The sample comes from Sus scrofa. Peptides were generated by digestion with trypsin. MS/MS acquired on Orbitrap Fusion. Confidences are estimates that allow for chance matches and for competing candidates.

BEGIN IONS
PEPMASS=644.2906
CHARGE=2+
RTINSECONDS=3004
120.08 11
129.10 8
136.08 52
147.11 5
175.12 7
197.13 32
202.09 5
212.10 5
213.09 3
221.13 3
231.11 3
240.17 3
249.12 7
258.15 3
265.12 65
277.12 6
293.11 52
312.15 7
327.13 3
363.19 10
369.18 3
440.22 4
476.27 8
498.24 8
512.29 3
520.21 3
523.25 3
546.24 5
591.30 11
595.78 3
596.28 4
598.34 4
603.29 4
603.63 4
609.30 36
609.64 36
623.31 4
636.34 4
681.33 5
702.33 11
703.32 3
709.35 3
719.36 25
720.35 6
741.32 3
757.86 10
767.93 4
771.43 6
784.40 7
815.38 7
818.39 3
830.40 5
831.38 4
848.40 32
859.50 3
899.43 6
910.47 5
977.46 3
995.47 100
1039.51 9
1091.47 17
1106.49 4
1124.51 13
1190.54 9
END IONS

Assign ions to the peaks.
{"120.08": "imm. F", "129.10": "y1-H2O+", "136.08": "imm. Y", "147.11": "y1+", "249.12": "internal EF-CO", "258.15": "y2-H2O+", "265.12": "a2+", "277.12": "internal EF", "293.11": "b2+", "363.19": "y3+", "476.27": "y4+", "498.24": "y8++", "591.30": "y5+", "702.33": "y6-NH3+", "719.36": "y6+", "830.40": "y7-H2O+", "848.40": "y7+", "977.46": "y8-H2O+", "995.47": "y8+", "1106.49": "y9-H2O+", "1124.51": "y9+"}

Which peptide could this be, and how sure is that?
YEFEQDLSEK [0.99]

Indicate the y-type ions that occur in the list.
y1, y3, y4, y5, y6, y7, y8 and y9.